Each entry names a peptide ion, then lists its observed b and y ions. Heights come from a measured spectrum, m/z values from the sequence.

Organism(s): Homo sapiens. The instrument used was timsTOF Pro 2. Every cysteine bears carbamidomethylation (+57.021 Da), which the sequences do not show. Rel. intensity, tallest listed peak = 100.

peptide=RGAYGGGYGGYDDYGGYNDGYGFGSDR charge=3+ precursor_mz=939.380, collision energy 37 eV
377.178 | 53 (y3) / 434.199 | 89 (y4) / 448.230 | 73 (b4) /
619.295 | 56 (b7) / 638.289 | 100 (y6) / 682.779 | 55 (y13^2) /
782.358 | 24 (b8) / 783.816 | 53 (b16^2) / 801.353 | 56 (y7) /
839.379 | 36 (b9) / 858.374 | 59 (y8) / 896.401 | 70 (b10) /
922.369 | 62 (b18^2) / 973.401 | 56 (y9) / 1008.393 | 55 (b20^2) /
1087.444 | 47 (y10) / 1089.925 | 47 (b21^2) / 1184.954 | 74 (y23^2) /
1307.529 | 14 (y12) / 1527.614 | 39 (y14)

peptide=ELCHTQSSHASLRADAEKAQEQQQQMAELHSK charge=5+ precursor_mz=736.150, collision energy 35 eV
234.145 | 28 (y2) / 408.208 | 100 (y7^2) / 484.288 | 31 (y4) /
536.266 | 22 (y9^2) / 540.730 | 41 (b9^2) / 576.249 | 27 (b10^2) /
600.296 | 34 (y10^2) / 613.330 | 20 (y5) / 641.271 | 35 (b5) /
676.307 | 35 (b12^2) / 684.367 | 23 (y6) / 728.846 | 40 (y12^2) /
792.875 | 28 (y13^2) / 815.408 | 33 (y7) / 828.394 | 33 (y14^2) /
847.389 | 29 (b15^2) / 882.908 | 37 (b16^2) / 892.441 | 36 (y15^2) /
943.467 | 17 (y8) / 992.481 | 20 (y17^2) / 1011.477 | 17 (b18^2) /
1049.995 | 40 (y18^2) / 1071.525 | 48 (y9) / 1263.622 | 16 (y22^2)

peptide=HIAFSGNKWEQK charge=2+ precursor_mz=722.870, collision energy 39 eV
251.150 | 42 (b2) / 404.214 | 100 (y3) / 469.256 | 6 (b4) /
556.288 | 27 (b5) / 855.447 | 32 (b8) / 889.453 | 75 (y7) /
976.485 | 73 (y8) / 1041.526 | 32 (b9) / 1170.569 | 8 (b10) /
1194.590 | 45 (y10) / 1307.674 | 37 (y11)

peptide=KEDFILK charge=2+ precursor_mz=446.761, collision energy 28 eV
373.281 | 30 (y3) / 520.240 | 100 (b4) / 520.349 | 40 (y4) /
635.376 | 75 (y5) / 746.408 | 28 (b6) / 764.419 | 7 (y6)

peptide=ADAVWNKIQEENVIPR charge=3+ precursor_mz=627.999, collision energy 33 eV
258.108 | 40 (b3) / 272.172 | 69 (y2) / 357.177 | 48 (b4) /
385.256 | 64 (y3) / 393.201 | 56 (b7^2) / 484.324 | 56 (y4) /
513.772 | 51 (b9^2) / 543.256 | 52 (b5) / 598.367 | 43 (y5) /
613.349 | 100 (y10^2) / 670.370 | 46 (y11^2) / 727.410 | 38 (y6) /
749.370 | 44 (b13^2) / 763.410 | 65 (y12^2) / 785.394 | 44 (b7) /
812.944 | 40 (y13^2) / 848.462 | 56 (y14^2) / 856.452 | 39 (y7) /
898.478 | 29 (b8) / 905.976 | 42 (y15^2) / 984.511 | 44 (y8) /
1097.595 | 33 (y9) / 1155.579 | 37 (b10) / 1225.690 | 37 (y10)

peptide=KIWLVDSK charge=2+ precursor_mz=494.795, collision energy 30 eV
234.145 | 82 (y2) / 242.186 | 72 (b2) / 428.266 | 100 (b3) /
448.240 | 68 (y4) / 541.350 | 39 (b4) / 561.324 | 79 (y5) /
640.418 | 54 (b5) / 747.404 | 64 (y6) / 755.445 | 31 (b6) /
842.477 | 39 (b7) / 860.488 | 71 (y7)

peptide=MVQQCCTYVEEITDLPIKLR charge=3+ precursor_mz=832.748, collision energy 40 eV
231.116 | 46 (b2) / 313.721 | 46 (y5^2) / 359.175 | 100 (b3) /
370.263 | 33 (y6^2) / 416.298 | 13 (y3) / 427.777 | 55 (y7^2) /
478.300 | 29 (y8^2) / 487.233 | 32 (b4) / 529.382 | 40 (y4) /
534.842 | 47 (y9^2) / 599.364 | 48 (y10^2) / 626.435 | 52 (y5) /
647.264 | 28 (b5) / 663.885 | 26 (y11^2) / 713.419 | 43 (y12^2) /
739.519 | 50 (y6) / 794.951 | 38 (y13^2) / 807.295 | 16 (b6) /
845.475 | 46 (y14^2) / 854.546 | 44 (y7) / 908.342 | 15 (b7) /
925.490 | 51 (y15^2) / 955.594 | 73 (y8) / 1005.505 | 50 (y16^2) /
1068.678 | 20 (y9) / 1069.535 | 47 (y17^2) / 1071.406 | 34 (b8) /
1133.564 | 67 (y18^2) / 1161.562 | 33 (b19^2) / 1170.474 | 35 (b9) /
1197.720 | 10 (y10) / 1299.517 | 47 (b10) / 1326.763 | 11 (y11) /
1425.831 | 16 (y12)

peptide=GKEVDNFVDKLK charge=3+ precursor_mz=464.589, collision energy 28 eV
252.163 | 59 (y4^2) / 260.197 | 51 (y2) / 301.697 | 59 (y5^2) /
315.166 | 41 (b3) / 375.231 | 49 (y6^2) / 388.292 | 54 (y3) /
414.235 | 72 (b4) / 432.253 | 68 (y7^2) / 503.319 | 60 (y4) /
529.262 | 54 (b5) / 539.301 | 54 (y9^2) / 602.387 | 76 (y5) /
603.822 | 39 (y10^2) / 643.305 | 100 (b6) / 749.456 | 45 (y6) /
790.373 | 50 (b7) / 863.499 | 30 (y7) / 889.441 | 6 (b8) /
978.525 | 15 (y8) / 1004.468 | 23 (b9)

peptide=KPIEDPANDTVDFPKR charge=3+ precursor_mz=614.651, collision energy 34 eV
274.171 | 55 (y4^2) / 331.685 | 55 (y5^2) / 339.239 | 48 (b3) /
376.203 | 48 (b7^2) / 381.219 | 71 (y6^2) / 400.267 | 58 (y3) /
431.743 | 60 (y7^2) / 468.282 | 35 (b4) / 490.738 | 58 (b9^2) /
541.262 | 56 (b10^2) / 546.278 | 54 (y9^2) / 547.335 | 6 (y4) /
581.796 | 30 (y10^2) / 583.309 | 42 (b5) / 630.323 | 51 (y11^2) /
648.309 | 45 (b12^2) / 662.362 | 88 (y5) / 680.361 | 29 (b6) /
687.836 | 47 (y12^2) / 751.398 | 71 (b7) / 761.430 | 37 (y6) /
808.899 | 60 (y14^2) / 857.426 | 53 (y15^2) / 862.478 | 100 (y7) /
865.441 | 23 (b8) / 977.505 | 42 (y8) / 980.468 | 26 (b9) /
1081.516 | 26 (b10) / 1091.548 | 16 (y9) / 1162.585 | 77 (y10) /
1295.611 | 21 (b12)

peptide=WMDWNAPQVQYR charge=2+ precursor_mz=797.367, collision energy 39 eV
318.127 | 57 (b2) / 338.182 | 52 (y2) / 433.154 | 41 (b3) /
466.241 | 30 (y3) / 565.309 | 57 (y4) / 619.233 | 7 (b4) /
693.368 | 38 (y5) / 733.276 | 54 (b5) / 790.421 | 86 (y6) /
804.313 | 76 (b6) / 861.458 | 100 (y7) / 901.366 | 32 (b7) /
975.501 | 69 (y8) / 1029.425 | 43 (b8) / 1128.493 | 28 (b9) /
1161.580 | 33 (y9) / 1276.607 | 41 (y10) / 1407.647 | 6 (y11) /
1419.615 | 23 (b11)

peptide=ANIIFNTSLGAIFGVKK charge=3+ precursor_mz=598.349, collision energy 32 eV
275.208 | 39 (y2) / 299.171 | 48 (b3) / 431.298 | 58 (y4) /
559.324 | 26 (b5) / 560.840 | 70 (y11^2) / 617.861 | 39 (y12^2) /
691.396 | 100 (y13^2) / 691.450 | 43 (y6) / 747.938 | 58 (y14^2) /
762.487 | 40 (y7) / 804.480 | 38 (y15^2) / 819.509 | 42 (y8) /
932.593 | 35 (y9) / 1019.625 | 32 (y10) / 1120.672 | 34 (y11) /
1234.715 | 39 (y12)

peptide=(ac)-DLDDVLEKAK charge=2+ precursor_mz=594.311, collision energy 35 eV
501.183 | 100 (b4) / 588.372 | 84 (y5) / 600.251 | 80 (b5) /
687.440 | 42 (y6) / 917.494 | 49 (y8) / 1041.510 | 27 (b9)

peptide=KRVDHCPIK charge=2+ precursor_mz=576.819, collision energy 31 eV
357.250 | 50 (y3) / 499.299 | 24 (b4) / 517.280 | 33 (y4) /
636.358 | 100 (b5) / 654.339 | 6 (y5) / 796.388 | 33 (b6) /
1006.525 | 10 (b8)

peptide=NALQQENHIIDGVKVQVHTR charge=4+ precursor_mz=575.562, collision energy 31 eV
413.226 | 29 (y3) / 512.294 | 90 (y4) / 512.307 | 60 (y9^2) /
626.362 | 59 (y11^2) / 640.353 | 81 (y5) / 739.421 | 74 (y6) /
751.434 | 74 (y13^2) / 808.455 | 100 (y14^2) / 867.516 | 42 (y7) /
937.006 | 82 (y16^2) / 1138.633 | 44 (y10) / 1251.717 | 9 (y11)